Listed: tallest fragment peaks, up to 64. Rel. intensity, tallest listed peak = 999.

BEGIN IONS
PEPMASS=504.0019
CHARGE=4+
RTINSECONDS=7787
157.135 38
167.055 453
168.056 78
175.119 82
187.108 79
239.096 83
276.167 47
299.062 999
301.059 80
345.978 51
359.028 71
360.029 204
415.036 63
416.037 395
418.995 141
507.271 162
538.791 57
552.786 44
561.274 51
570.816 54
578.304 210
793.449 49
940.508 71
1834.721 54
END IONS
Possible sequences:
1. IRKDYEDLAEAMANAFR | 0.90
Calculated mass: 2011.9786 Da
Error: -0.0 ppm
Matched intensity: 15%
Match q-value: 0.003
From protein: V-type proton ATPase catalytic subunit A (vha-13, Q9XW92)
Location: 586-602
Protein's organism: Caenorhabditis elegans
What each peak is: y1 175.119, y4 507.271, b9++ 552.786, y5-NH3 561.274, y5 578.304

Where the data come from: This one is from Caenorhabditis elegans. Experimental condition: material: whole animals, neuronal proteins labelled by TurboID; genotype: pan-neuronal pkc-1(A160E) gain of function; pan-neuronal TurboID; time: young adult; extract: streptavidin-enriched proteins, total peptides. Protein cleavage by trypsin. These are HCD spectra acquired on Q Exactive HF.